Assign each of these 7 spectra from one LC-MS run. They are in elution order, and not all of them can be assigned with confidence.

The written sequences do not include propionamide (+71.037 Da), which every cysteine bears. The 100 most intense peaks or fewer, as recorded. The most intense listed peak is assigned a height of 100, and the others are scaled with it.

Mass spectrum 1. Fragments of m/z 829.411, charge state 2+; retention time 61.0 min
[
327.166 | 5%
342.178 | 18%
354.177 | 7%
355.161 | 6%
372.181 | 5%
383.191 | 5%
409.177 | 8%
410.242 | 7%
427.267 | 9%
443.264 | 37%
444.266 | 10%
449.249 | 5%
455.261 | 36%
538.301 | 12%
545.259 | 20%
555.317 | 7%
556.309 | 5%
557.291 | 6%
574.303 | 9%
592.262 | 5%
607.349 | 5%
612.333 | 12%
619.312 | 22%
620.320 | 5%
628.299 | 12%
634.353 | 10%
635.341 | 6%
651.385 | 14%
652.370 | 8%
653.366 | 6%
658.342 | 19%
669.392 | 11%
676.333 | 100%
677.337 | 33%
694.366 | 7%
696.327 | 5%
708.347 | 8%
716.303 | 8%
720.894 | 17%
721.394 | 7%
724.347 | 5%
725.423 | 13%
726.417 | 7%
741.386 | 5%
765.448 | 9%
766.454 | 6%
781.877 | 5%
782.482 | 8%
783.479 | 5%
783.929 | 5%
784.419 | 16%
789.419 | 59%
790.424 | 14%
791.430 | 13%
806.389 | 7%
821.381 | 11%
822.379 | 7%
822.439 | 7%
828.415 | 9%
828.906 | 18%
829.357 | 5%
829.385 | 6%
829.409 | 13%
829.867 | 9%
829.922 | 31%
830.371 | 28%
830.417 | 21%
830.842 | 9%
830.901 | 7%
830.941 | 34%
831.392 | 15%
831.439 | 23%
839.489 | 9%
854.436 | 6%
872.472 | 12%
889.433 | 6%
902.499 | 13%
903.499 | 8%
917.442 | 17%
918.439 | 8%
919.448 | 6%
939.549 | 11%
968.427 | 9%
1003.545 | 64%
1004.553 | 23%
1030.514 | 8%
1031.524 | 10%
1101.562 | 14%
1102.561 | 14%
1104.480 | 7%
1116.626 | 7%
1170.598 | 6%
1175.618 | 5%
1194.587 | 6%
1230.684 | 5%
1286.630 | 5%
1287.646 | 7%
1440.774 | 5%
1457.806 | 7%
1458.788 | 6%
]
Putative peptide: LEQ(+0.98)GQAIDDLMPAQK (prob. 75%) or LEQGQ(+0.98)AIDDLMPAQK (prob. 10%) or something else (prob. 15%)
Localization is not certain.
Protein match: Creatine kinase B-type (CKB, P12277); Neutral mass: 1656.807 Da
Annotated peaks for the leading candidate: 372.181 b3, 443.264 y4, 444.266 y4 13C, 574.303 y5, 628.299 b6, 708.347 y13++, 724.347 b7-NH3, 741.386 b7, 784.419 y7-H2O, 829.409 prec++, 917.442 y8, 918.439 y8 13C, 919.448 y8 13C2, 1030.514 y9, 1101.562 y10, 1102.561 y10 13C, 1286.630 y12

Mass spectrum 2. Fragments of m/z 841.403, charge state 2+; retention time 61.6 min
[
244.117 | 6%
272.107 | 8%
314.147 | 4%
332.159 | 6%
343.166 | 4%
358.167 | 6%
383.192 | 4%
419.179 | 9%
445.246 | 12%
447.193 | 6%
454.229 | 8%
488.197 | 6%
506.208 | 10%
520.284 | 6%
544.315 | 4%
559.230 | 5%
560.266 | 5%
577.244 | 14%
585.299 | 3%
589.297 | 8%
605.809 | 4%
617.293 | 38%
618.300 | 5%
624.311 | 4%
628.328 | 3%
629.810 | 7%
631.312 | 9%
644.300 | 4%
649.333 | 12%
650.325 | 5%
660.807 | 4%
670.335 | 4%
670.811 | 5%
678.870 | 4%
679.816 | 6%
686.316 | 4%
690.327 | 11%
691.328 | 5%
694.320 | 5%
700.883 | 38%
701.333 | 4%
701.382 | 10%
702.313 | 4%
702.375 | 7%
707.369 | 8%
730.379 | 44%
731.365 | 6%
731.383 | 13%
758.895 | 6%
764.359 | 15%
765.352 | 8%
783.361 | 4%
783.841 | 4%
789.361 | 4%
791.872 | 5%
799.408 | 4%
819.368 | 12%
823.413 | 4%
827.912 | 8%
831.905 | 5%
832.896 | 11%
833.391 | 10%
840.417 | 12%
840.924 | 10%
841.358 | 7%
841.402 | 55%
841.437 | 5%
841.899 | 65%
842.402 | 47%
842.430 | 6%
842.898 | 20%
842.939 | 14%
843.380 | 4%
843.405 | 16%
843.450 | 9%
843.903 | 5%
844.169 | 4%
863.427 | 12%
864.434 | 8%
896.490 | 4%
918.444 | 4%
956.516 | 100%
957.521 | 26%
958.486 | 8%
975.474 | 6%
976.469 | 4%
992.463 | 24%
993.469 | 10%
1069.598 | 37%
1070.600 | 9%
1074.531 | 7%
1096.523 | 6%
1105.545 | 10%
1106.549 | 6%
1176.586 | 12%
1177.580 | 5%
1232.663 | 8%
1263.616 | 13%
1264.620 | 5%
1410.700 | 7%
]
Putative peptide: no peptide assigned
Neutral mass: 1680.791 Da

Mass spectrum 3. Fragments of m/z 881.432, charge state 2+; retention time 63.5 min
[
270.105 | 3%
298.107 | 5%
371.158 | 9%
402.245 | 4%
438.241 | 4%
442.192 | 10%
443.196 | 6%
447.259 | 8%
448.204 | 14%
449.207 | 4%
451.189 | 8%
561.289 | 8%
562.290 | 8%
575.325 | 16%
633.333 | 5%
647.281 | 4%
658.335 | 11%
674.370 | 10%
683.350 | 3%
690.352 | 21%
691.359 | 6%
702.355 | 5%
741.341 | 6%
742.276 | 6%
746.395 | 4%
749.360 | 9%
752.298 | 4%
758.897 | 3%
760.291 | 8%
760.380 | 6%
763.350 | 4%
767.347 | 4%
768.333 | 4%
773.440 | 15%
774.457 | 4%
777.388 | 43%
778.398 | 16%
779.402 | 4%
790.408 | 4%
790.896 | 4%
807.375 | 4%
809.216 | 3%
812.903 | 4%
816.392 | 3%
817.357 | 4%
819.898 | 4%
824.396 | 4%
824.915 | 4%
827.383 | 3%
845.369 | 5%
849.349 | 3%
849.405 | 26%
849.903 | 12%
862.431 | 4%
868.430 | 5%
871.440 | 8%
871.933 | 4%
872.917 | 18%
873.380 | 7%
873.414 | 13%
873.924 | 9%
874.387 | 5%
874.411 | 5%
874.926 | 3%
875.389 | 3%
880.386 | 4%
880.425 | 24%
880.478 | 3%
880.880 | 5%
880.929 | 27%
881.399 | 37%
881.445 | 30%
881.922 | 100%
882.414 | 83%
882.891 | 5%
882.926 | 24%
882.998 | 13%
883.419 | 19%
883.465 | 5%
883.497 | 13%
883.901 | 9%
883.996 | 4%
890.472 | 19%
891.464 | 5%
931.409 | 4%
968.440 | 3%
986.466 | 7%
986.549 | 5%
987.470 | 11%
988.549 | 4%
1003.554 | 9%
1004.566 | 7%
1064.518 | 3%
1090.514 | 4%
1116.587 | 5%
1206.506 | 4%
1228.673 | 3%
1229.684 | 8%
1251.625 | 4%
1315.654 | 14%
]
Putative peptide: SGTNCLENVVILN(+0.98)GEK (prob. 65%) or something else (prob. 35%)
Neutral mass: 1760.849 Da
Annotated peaks: 448.204 y4, 449.207 y4 13C, 561.289 y5, 647.281 b6, 674.370 y6, 758.897 y13++, 773.440 y7, 872.917 prec-NH3++, 873.414 prec-NH3++ 13C, 986.549 y9, 1228.673 y11

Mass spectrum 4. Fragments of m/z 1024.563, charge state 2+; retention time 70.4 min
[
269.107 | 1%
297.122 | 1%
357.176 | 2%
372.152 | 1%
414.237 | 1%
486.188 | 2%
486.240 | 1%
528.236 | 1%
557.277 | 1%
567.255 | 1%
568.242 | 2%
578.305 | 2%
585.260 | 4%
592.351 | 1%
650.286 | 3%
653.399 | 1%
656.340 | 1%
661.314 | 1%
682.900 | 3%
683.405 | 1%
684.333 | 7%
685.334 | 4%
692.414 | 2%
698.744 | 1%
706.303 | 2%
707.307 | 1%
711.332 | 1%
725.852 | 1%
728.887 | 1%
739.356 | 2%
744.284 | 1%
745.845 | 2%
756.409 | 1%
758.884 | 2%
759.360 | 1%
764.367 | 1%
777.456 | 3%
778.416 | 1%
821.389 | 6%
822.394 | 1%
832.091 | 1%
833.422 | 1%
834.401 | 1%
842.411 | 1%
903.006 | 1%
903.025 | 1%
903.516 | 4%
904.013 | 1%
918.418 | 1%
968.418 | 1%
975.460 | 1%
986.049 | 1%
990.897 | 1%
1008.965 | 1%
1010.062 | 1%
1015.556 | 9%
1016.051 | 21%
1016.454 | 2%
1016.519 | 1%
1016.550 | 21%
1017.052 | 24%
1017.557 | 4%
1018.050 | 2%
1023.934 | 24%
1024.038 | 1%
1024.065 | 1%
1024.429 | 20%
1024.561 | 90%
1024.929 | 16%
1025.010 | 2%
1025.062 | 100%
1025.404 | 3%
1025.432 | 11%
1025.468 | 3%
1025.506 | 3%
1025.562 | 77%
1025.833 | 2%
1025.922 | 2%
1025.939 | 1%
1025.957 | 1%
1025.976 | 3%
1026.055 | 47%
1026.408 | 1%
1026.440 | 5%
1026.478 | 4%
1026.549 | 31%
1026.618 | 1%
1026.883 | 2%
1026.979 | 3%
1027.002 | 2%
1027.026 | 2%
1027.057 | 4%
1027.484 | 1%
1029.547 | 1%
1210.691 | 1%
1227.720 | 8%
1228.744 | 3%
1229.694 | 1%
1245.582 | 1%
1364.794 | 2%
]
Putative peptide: QDQNVVHPQLLSLTSQLK (prob. 60%) or something else (prob. 40%)
Neutral mass: 2047.111 Da
Annotated peaks: 372.152 b3, 486.188 b4, 567.255 b5-H2O, 568.242 b5-NH3, 585.260 b5, 656.340 a6, 682.900 y12++, 683.405 y12++ 13C, 684.333 b6, 685.334 b6 13C, 778.416 b14-H2O++, 821.389 b7, 822.394 b7 13C, 903.025 y16++, 1015.556 prec-H2O++, 1016.051 prec-NH3++, 1016.550 prec-NH3++ 13C, 1017.052 prec-NH3++ 13C2, 1017.557 prec-NH3++ 13C3, 1024.561 prec++, 1025.062 prec++ 13C, 1210.691 y11-NH3, 1227.720 y11, 1364.794 y12

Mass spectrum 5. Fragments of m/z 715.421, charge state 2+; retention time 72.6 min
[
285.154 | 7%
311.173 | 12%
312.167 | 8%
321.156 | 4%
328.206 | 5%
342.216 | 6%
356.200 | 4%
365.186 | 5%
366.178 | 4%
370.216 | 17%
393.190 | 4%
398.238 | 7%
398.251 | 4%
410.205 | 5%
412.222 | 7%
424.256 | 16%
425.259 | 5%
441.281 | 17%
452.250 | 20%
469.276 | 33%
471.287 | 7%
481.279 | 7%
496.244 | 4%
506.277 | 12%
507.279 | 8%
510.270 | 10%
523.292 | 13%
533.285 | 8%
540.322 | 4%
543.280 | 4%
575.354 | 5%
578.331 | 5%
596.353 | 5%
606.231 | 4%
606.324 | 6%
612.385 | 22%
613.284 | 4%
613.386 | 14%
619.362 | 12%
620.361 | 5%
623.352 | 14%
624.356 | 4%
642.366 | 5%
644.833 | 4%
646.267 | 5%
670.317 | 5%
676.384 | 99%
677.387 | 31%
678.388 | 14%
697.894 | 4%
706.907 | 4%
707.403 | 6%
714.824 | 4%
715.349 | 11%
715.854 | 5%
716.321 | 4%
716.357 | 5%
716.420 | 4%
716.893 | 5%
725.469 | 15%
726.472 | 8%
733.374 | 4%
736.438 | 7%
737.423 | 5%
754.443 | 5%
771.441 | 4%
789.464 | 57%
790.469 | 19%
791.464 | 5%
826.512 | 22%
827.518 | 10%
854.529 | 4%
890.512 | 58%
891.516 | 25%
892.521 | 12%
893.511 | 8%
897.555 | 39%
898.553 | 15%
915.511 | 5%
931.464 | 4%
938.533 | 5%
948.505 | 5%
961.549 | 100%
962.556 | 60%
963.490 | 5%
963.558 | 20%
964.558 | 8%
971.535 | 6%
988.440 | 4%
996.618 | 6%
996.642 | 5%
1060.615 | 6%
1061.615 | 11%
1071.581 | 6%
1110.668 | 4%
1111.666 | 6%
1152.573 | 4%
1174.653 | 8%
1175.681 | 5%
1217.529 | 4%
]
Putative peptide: LAANVATLGLLM(+15.99)AR (prob. 99%)
Protein match: Neurochondrin (NCDN, Q9UBB6); Neutral mass: 1428.827 Da
Annotated peaks: 285.154 ANV internal, 342.216 a4, 370.216 b4, 393.190 y3, 441.281 a5, 452.250 b5-NH3, 469.276 b5, 481.279 y9++, 506.277 y4, 507.279 y4 13C, 523.292 b6-NH3, 540.322 b6, 612.385 y6-CH4SO, 613.386 y6-CH4SO 13C, 619.362 y5, 620.361 y5 13C, 623.352 y12++, 676.384 y6, 677.387 y6 13C, 678.388 y6 13C2, 706.907 prec-NH3++, 707.403 prec-NH3++ 13C, 725.469 y7-CH4SO, 726.472 y7-CH4SO 13C, 736.438 b8-H2O, 737.423 b8-NH3, 754.443 b8, 789.464 y7, 790.469 y7 13C, 826.512 y8-CH4SO, 827.518 y8-CH4SO 13C, 890.512 y8, 891.516 y8 13C, 892.521 y8 13C2, 897.555 y9-CH4SO, 898.553 y9-CH4SO 13C, 961.549 y9, 962.556 y9 13C, 963.558 y9 13C2, 964.558 y9 13C3, 996.618 y10-CH4SO, 1060.615 y10, 1110.668 y11-CH4SO, 1174.653 y11

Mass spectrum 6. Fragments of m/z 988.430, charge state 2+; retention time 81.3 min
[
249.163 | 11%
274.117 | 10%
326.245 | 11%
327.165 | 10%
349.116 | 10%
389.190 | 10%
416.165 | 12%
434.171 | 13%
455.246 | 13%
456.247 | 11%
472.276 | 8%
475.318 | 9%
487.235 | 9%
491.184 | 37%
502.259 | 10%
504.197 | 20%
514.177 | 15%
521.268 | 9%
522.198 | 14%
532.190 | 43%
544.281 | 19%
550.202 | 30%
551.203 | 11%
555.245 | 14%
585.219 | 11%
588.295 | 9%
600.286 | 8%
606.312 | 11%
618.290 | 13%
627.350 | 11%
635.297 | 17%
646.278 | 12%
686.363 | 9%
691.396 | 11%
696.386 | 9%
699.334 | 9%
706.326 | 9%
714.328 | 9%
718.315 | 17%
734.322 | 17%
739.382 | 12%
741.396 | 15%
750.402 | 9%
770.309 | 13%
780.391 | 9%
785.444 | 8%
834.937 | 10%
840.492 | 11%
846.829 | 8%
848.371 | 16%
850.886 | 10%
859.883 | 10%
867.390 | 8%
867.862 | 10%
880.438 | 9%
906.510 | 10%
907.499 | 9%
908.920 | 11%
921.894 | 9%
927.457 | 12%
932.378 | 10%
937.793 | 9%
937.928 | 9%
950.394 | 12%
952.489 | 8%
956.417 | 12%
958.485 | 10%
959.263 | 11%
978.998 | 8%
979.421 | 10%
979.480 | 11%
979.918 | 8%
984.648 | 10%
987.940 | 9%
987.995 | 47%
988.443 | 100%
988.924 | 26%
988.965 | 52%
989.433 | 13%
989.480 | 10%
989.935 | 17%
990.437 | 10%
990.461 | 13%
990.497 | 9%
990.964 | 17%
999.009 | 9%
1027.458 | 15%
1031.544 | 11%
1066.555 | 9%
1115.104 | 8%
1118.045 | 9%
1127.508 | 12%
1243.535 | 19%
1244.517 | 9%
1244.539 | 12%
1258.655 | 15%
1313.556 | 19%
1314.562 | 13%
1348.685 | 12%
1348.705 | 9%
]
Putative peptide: EM(+15.99)SWIADTYASTIGHYD (prob. 98%)
Neutral mass: 1974.845 Da
Annotated peaks: 416.165 y3-H2O, 434.171 y3, 491.184 y4, 532.190 b4-H2O, 550.202 b4, 551.203 b4 13C, 555.245 y10-H2O++, 706.326 a6, 734.322 b6, 921.894 b16++, 932.378 b8-H2O, 950.394 b8, 979.421 prec-H2O++, 979.918 prec-H2O++ 13C, 1127.508 y10, 1313.556 y12, 1314.562 y12 13C

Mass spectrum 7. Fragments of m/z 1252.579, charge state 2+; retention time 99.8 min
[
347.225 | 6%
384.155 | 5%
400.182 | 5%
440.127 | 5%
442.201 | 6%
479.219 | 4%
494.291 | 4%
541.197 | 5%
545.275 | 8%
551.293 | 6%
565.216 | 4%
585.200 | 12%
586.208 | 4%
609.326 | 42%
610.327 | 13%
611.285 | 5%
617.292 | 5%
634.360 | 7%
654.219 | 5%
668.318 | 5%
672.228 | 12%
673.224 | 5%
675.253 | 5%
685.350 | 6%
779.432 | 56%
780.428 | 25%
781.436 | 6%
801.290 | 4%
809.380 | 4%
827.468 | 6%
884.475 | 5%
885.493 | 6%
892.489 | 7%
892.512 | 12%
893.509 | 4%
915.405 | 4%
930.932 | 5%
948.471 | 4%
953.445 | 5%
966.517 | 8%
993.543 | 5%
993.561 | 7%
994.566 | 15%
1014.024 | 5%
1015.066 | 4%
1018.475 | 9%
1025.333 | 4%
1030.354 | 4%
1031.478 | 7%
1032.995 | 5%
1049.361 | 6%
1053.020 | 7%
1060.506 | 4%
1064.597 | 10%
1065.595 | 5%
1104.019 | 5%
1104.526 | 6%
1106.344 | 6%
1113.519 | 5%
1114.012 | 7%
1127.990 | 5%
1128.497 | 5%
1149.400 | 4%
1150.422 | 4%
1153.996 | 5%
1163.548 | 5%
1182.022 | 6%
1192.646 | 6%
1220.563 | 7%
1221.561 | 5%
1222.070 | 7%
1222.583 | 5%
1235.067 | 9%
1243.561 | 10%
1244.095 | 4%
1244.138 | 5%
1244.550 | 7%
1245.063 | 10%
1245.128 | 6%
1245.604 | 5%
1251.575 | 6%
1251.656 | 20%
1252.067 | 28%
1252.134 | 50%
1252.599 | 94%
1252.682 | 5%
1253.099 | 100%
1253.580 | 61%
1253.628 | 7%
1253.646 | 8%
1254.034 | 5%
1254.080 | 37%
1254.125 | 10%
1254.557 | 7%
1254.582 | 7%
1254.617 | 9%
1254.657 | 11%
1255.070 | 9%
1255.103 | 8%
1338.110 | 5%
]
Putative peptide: (+27.99)-FMYDSFDNTYQATIGIDFLSK (prob. 85%) or something else (prob. 15%)
Neutral mass: 2503.143 Da
Annotated peaks: 347.225 y3, 494.291 y4, 585.200 b4, 586.208 b4 13C, 609.326 y5, 610.327 y5 13C, 654.219 b5-H2O, 672.228 b5, 779.432 y7, 801.290 b6-H2O, 892.512 y8, 893.509 y8 13C, 993.561 y9, 1030.354 b8-H2O, 1064.597 y10, 1065.595 y10 13C, 1149.400 b9, 1192.646 y11, 1243.561 prec-H2O++

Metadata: Species: Homo sapiens. The sample: material: cerebral cortex; clinical group: chronic traumatic encephalopathy; extract: sarkosyl-insoluble fraction. Cleavage enzyme: trypsin. Data were collected on timsTOF Pro.